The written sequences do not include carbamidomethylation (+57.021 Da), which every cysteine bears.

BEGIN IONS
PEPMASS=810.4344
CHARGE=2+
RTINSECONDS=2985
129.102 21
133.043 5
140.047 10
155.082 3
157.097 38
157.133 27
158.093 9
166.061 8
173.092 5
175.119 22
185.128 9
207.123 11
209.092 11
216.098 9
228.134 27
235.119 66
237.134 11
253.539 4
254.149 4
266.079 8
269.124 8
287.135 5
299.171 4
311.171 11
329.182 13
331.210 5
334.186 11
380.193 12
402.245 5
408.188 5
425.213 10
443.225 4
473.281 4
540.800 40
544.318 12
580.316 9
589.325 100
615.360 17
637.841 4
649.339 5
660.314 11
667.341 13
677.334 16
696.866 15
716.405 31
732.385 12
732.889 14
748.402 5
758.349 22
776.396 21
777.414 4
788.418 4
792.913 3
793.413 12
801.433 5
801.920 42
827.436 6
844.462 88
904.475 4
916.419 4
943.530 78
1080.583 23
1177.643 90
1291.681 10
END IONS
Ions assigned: y1 +R = 175.119; y3 +GV = 331.210; y4 +A = 402.245; y5 +A = 473.281; y6 +A = 544.318; y7 +A = 615.360; y8 +T = 716.405; y9 +Q = 844.462; y10 +V = 943.530; y11 +H = 1080.583; y11++ = 540.800; y12 +P = 1177.643; y12++ = 589.325; y13 +N = 1291.681; y14++ +T = 696.866; y15++ +A = 732.385; b2 +GV = 157.097; b3 +A = 228.134; b4 +T = 329.182; b5 +N = 443.225; b7 +PH = 677.334; b8 +V = 776.396; b9 +Q = 904.475; y1-NH3 = 158.093; y9-NH3 = 827.436; y12-H2O++ = 580.316; y13-NH3++ = 637.841; b4-H2O = 311.171; b5-H2O = 425.213; b7-NH3 = 660.314; b8-NH3++ = 380.193; a2 = 129.102; a7 = 649.339; p-H2O++ = 801.433; p-NH3++ = 801.920; int(AT-H2O) = 155.082; int(AT) = 173.092; int(PH-CO) = 207.123; int(TN) = 216.098; int(PH) = 235.119; int(HV) = 237.134; int(ATN-H2O) = 269.124; int(ATN) = 287.135; int(AAGV) = 299.171; int(PHV) = 334.186; y15++ M+1 = 732.889
Matches: {"GVATNPHVQTAAAAGVR": "almost certain"}
PTMs: none
Formula: C68H114N24O22
Intensity explained: 86%
Backbone bonds with an ion: 14 of 16
Residues whose order the peaks leave open: G1-V2, G15-V16

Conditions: The sample was sourced from Nematostella vectensis. The proteins underwent trypsin digestion. Acquisition: HCD on Q Exactive.